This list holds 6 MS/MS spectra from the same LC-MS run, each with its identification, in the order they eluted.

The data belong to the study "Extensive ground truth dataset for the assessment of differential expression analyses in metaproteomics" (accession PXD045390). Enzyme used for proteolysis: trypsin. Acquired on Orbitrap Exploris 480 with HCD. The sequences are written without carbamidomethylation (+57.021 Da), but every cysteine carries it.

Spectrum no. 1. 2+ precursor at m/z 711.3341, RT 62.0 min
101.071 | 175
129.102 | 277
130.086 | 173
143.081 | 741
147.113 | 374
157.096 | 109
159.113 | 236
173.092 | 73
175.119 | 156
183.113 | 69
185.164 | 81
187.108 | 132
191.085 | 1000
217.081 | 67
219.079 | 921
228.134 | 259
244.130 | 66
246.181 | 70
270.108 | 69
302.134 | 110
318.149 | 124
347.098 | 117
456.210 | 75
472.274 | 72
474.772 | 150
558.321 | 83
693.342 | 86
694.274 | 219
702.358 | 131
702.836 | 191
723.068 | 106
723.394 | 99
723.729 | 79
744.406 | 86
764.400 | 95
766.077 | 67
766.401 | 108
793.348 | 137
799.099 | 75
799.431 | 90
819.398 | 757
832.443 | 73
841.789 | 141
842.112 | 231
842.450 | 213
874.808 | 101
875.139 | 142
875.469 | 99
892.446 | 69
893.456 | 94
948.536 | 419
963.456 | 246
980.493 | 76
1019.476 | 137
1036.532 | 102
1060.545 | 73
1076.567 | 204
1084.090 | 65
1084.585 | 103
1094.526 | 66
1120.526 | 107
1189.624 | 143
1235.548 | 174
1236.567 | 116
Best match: SVDTAEPSEFSPR
Certainty: 0.90
Could also be: none
Formula: C60H92N16O24
Intensity explained: 17%
Fragment assignments: 159.113 a2; 175.119 y1; 187.108 b2; 302.134 b3; 456.210 b5-18; 819.398 y7; 1019.476 y9; 1120.526 y10; 1235.548 y11

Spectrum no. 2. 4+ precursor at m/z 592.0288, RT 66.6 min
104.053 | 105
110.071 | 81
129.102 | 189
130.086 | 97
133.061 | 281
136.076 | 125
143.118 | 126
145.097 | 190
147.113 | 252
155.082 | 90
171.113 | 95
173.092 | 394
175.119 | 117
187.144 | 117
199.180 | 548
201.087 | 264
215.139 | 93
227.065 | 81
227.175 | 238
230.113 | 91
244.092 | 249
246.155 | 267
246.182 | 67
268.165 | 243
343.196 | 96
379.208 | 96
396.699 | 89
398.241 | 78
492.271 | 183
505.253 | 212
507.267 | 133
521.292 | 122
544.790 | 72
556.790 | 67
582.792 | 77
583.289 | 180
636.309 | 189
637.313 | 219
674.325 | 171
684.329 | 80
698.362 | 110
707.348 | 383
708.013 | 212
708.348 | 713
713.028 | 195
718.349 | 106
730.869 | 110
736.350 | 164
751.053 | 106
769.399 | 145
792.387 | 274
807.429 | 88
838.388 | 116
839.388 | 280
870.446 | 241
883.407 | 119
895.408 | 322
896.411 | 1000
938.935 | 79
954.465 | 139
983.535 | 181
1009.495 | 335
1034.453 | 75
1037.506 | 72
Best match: DQALNERDYGDLSGLNKDDAR
Certainty: 0.90
Could also be: none
Formula: C96H153N31O39
Intensity explained: 15%
Fragment assignments: 136.076 Y immonium; 175.119 y1; 227.065 b2-17; 244.092 b2; 246.155 y2; 544.790 y10^2; 684.329 y18^3; 708.013 y19^3; 718.349 y6; 839.388 y15-17^2; 870.446 y8-18
Apparently also in the isolation window: ATLGMAEQGFR, charge 2, m/z 590.79; its peaks: 173.092 b2; 343.196 b4; 379.208 y3; 507.267 y4; 636.309 y5; 707.348 y6; 838.388 y7; 895.408 y8

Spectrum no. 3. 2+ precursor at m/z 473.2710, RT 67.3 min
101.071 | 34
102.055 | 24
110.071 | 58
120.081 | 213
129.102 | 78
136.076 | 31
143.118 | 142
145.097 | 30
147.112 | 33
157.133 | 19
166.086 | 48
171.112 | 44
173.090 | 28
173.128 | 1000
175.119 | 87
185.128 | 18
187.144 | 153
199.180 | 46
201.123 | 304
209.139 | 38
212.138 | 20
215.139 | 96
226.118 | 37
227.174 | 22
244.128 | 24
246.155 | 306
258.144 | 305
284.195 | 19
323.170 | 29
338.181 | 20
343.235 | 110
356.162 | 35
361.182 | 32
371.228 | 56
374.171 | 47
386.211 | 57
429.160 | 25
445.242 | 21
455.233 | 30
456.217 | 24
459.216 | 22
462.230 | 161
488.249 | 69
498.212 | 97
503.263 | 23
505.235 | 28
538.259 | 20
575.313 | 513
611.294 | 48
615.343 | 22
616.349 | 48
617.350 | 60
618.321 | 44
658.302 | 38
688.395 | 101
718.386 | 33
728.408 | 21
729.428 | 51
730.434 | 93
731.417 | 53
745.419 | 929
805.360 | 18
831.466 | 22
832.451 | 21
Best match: SLGIITDAR
Certainty: 0.99
Could also be: none
Formula: C40H72N12O14
Intensity explained: 71%
Fragment assignments: 143.118 int(LG-28); 171.112 int(LG); 173.128 a2; 175.119 y1; 187.144 int(IT-28); 199.180 int(II-28); 201.123 b2; 215.139 int(IT); 227.174 int(II); 246.155 y2; 258.144 b3; 284.195 int(LGI); 343.235 a4; 361.182 y3; 371.228 b4; 462.230 y4; 575.313 y5; 688.395 y6; 745.419 y7

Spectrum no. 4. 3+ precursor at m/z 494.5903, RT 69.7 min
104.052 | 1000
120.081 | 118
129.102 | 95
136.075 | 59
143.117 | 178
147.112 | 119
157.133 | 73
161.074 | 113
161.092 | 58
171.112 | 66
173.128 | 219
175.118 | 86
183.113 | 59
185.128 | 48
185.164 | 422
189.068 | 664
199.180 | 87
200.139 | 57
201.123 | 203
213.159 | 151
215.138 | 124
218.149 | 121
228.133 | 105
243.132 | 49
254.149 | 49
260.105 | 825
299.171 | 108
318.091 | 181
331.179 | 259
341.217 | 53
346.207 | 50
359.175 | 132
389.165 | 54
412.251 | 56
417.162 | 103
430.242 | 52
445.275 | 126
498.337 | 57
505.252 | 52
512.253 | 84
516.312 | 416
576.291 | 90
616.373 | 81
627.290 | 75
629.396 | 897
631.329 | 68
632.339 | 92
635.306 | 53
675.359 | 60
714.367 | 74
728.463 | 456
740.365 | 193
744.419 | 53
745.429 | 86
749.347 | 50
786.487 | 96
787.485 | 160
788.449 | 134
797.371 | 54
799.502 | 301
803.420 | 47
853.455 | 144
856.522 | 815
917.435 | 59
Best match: VISDDVILDHAER
Certainty: 0.90
Could also be: none
Formula: C63H104N18O23
Intensity explained: 11%
Fragment assignments: 175.118 y1; 185.164 a2; 213.159 b2; 512.253 y4; 627.290 y5; 635.306 y11^2; 740.365 y6; 853.455 y7
Apparently also in the isolation window: MGAVLANIAK, charge 2, m/z 494.29; its peaks: 147.112 y1; 189.068 b2; 218.149 y2; 260.105 b3; 359.175 b4; 445.275 y4; 516.312 y5; 629.396 y6; 728.463 y7; 799.502 y8; 856.522 y9

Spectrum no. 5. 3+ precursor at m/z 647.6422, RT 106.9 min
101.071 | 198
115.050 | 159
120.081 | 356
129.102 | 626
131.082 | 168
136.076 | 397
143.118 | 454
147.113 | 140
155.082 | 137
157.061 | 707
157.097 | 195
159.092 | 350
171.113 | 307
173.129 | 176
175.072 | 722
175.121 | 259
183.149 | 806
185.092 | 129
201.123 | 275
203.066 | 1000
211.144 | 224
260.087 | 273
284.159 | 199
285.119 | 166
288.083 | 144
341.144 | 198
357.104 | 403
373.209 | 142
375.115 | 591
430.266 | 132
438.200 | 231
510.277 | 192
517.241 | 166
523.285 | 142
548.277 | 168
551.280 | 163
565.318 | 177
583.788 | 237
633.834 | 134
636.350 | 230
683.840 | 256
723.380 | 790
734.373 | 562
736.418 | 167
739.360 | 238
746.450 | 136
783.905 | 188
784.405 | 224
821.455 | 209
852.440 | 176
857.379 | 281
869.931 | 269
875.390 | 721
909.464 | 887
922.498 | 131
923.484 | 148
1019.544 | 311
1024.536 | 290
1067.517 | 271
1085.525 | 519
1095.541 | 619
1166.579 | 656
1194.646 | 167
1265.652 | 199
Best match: SDGDVTTVAWWSAFKDR
Certainty: 0.99
Could also be: none
Formula: C87H125N23O28
Intensity explained: 54%
Fragment assignments: 120.081 F immonium; 159.092 W immonium; 173.129 int(VT-28); 175.072 a2; 175.121 y1; 201.123 int(VT); 203.066 b2; 260.087 b3; 288.083 int(DGD); 357.104 b4-18; 373.209 int(TTVA); 375.115 b4; 548.277 y8^2; 565.318 y4; 583.788 y9^2; 636.350 y5; 683.840 y11^2; 723.380 y6; 734.373 y12^2; 783.905 y13^2; 784.405 y13^2 13C; 869.931 y15^2; 875.390 b16-17^2; 909.464 y7; 1095.541 y8; 1166.579 y9; 1265.652 y10
Apparently also in the isolation window: AVGELDPGIAPTTAFNVAAK, charge 3, m/z 648.01; its peaks: 147.113 y1; 171.113 b2; 739.360 b8; 821.455 y8; 922.498 y9; 923.484 b10

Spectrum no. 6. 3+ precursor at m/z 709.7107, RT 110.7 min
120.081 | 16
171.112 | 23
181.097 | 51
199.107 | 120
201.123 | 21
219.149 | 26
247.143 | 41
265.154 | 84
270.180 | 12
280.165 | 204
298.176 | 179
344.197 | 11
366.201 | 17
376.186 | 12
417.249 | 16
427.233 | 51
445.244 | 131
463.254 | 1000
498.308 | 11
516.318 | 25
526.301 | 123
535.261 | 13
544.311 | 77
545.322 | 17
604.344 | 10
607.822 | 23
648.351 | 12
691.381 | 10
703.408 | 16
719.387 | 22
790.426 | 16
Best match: SKNPNLTLSGPDLAALLCSR
Certainty: 0.90
Could also be: none
Formula: C90H155N27O30S
Intensity explained: 10%
Fragment assignments: 199.107 b2-17; 427.233 b4; 535.261 y4; 648.351 y5; 719.387 y6; 790.426 y7